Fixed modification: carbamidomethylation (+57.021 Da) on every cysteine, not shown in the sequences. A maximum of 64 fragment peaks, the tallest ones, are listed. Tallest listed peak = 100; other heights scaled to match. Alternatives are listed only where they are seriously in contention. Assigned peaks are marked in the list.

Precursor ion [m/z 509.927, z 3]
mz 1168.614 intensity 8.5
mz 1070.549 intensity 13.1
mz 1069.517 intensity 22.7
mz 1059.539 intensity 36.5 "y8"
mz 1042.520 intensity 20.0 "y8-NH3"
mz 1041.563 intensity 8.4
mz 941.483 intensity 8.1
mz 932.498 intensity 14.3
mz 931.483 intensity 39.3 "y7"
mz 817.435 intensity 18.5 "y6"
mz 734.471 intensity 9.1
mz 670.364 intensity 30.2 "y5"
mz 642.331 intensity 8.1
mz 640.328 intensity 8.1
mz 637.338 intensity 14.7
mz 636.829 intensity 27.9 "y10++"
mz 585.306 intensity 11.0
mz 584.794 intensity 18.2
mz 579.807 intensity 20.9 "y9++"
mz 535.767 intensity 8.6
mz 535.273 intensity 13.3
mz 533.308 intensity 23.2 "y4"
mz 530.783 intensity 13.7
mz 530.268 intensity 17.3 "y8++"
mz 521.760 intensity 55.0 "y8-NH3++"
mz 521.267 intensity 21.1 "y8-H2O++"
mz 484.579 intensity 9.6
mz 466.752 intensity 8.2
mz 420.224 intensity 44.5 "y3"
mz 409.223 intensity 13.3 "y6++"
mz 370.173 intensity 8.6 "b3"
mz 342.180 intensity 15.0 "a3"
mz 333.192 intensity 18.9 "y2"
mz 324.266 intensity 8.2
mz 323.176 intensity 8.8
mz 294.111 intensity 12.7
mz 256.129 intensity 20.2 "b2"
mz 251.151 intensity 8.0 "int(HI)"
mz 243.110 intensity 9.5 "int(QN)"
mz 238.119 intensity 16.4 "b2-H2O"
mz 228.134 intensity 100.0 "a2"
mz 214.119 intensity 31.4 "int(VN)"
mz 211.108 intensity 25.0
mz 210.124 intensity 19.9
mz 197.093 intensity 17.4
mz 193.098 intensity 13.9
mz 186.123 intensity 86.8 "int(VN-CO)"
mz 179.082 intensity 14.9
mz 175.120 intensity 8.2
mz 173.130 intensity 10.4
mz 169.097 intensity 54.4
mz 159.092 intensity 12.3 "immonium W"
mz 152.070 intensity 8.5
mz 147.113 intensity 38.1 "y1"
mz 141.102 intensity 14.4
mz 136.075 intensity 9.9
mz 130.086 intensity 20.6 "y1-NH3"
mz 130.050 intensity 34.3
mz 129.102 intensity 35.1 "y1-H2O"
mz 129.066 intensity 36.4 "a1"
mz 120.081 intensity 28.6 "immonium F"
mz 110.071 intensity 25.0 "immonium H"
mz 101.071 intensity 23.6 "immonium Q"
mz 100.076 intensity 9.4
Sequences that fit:
#1 (+42.01)-NVNVQNFHISWK [0.99]
Modified residues: acetylation on the N-terminus | Theoretical neutral mass: 1526.7630 Da | Backbone bonds with an ion: 10 of 11 | Taxon: Homo sapiens | Precursor neutral mass: 1526.759 Da | Order taken from the database: N1-V2

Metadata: Sample: Homo sapiens. Digestion protease: trypsin. Fragmentation used: HCD.